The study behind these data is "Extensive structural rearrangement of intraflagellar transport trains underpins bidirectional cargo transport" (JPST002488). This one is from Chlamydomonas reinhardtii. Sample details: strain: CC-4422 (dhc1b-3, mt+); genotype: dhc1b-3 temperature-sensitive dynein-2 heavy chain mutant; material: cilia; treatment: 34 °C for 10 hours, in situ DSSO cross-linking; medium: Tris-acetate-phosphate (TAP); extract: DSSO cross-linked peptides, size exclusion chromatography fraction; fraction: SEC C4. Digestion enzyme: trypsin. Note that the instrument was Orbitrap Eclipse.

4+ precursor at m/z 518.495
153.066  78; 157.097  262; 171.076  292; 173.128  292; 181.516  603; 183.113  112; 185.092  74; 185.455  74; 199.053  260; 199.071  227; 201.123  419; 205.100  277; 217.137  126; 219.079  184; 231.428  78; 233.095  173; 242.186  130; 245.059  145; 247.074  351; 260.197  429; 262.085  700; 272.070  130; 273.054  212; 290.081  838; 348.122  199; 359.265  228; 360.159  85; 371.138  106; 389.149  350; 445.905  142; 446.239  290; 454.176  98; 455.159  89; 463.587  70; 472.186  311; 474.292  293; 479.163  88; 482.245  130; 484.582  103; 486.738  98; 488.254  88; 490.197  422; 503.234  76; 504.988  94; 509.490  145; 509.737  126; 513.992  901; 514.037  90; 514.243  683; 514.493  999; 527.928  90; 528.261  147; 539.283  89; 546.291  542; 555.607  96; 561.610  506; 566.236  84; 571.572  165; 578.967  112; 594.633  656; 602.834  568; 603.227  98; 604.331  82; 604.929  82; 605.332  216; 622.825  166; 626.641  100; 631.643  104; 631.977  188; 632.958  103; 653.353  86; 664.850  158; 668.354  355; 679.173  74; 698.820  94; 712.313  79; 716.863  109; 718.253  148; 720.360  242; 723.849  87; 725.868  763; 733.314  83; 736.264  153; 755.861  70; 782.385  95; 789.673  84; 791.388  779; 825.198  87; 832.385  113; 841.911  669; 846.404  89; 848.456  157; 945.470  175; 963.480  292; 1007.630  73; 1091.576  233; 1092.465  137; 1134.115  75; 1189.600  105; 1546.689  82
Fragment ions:
mz,ion
260.197,y2 +LK
359.265,y3 +V
474.292,y4 +D
605.332,y5 +M
720.360,y6 +D
848.456,y7 +K
963.480,y8 +D
482.245,y8(2+)
1091.576,y9 +K
546.291,y9(2+)
602.834,y10(2+) +I
668.354,y11(2+) +M
445.905,y11(3+)
725.868,y12(2+) +D
791.388,y13(2+) +M
527.928,y13(3+)
841.911,y14(2+) +T
561.610,y14(3+)
594.633,y15(3+) +V
290.081,b2 +C[+57.0215]E
389.149,b3 +V
490.197,b4 +T
736.264,b6 +MD
571.572,b14(3+)
242.186,y2-H2O
945.470,y8-H2O
716.863,y12-H2O(2+)
782.385,y13-H2O(2+)
272.070,b2-H2O
371.138,b3-H2O
472.186,b4-H2O
603.227,b5-H2O
718.253,b6-H2O
262.085,a2
513.992,precursor-H2O(4+)
514.243,precursor-NH3(4+)
173.128,internal VT-CO
183.113,internal VT-H2O
201.123,internal VT
205.100,internal TM-CO
219.079,internal MD-CO
233.095,internal TM
247.074,internal MD
348.122,internal TMD
360.159,internal DMI
479.163,internal TMDM
488.254,internal DMIK
514.493,precursor-NH3(4+) 13C
528.261,y13(3+) 13C
Ranked matches:
1) C[+57.0215]EVTMDMIKDKDMDVLK: very strong, 99%
Theoretical neutral mass: 2069.9506 Da
Intensity explained: 71%
Bonds covered: 14 of 16
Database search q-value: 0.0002
Protein: Uncharacterized protein (CHLRE_09g416350v5, A8J513)
Protein positions: 114-130
Order taken from the database: C1-E2, L16-K17